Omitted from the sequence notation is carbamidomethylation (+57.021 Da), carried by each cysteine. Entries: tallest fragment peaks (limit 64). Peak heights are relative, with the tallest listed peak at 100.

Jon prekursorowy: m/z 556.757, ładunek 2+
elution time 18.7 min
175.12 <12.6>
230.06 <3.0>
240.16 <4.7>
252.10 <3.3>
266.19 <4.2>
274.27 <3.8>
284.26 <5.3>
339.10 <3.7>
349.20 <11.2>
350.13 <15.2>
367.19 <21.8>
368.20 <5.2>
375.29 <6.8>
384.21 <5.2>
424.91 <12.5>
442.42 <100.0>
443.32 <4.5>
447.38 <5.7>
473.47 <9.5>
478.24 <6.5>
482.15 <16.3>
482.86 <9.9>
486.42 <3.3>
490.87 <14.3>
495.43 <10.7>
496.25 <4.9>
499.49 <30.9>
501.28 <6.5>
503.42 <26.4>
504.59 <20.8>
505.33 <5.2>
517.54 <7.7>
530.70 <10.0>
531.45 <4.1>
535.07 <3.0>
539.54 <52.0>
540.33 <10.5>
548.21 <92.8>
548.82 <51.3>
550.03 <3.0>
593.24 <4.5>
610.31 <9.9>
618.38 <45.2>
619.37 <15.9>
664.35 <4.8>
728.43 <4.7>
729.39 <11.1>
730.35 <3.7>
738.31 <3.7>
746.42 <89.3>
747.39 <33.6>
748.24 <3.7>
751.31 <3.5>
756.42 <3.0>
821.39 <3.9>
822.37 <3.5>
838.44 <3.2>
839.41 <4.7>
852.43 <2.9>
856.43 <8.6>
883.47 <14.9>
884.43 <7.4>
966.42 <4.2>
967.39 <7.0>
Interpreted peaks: y1 +R at 175.12 | y2 +V at 274.27 | y3 +T at 375.29 | y4 +Q at 503.42 | y5 +D at 618.38 | y6 +Q at 746.42 | y7 +H at 883.47 | y7 2+ at 442.42 | y8 2+ +N at 499.49 | b2 +DN at 230.06 | b3 +H at 367.19 | b5 +QD at 610.31 | b6 +Q at 738.31 | b7 +T at 839.41 | y4-NH3 at 486.42 | y6-H2O at 728.43 | y6-NH3 at 729.39 | b3-H2O at 349.20 | b3-NH3 at 350.13 | b4-NH3 at 478.24 | b5-NH3 at 593.24 | b7-H2O at 821.39 | a3 at 339.10 | precursor-H2O 2+ at 548.21 | b3 M+1 at 368.20 | y5 M+1 at 619.37 | y6-NH3 M+1 at 730.35 | y6 M+1 at 747.39 | y7 M+1 at 884.43
Peptide: DNHQDQTVR
How sure: 0.99
Molecular formula: C43H69N17O18 | Share of listed intensity explained: 64% | Bond coverage: 8 of 8 | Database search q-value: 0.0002 | Observed mass: 1111.499 Da

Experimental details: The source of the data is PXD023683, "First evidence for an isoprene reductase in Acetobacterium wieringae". Recorded for this sample: organism: enrichment culture (Acetobacterium wieringae and Comamonas sp.); material: cells; medium: H2/bicarbonate minimal medium; treatment: isoprene; time: 10 days. Proteins were cut into peptides with trypsin. MS instrument: Orbitrap Fusion Lumos | fragmentation: HCD. The fragment scans are low resolution (about ±0.5 m/z).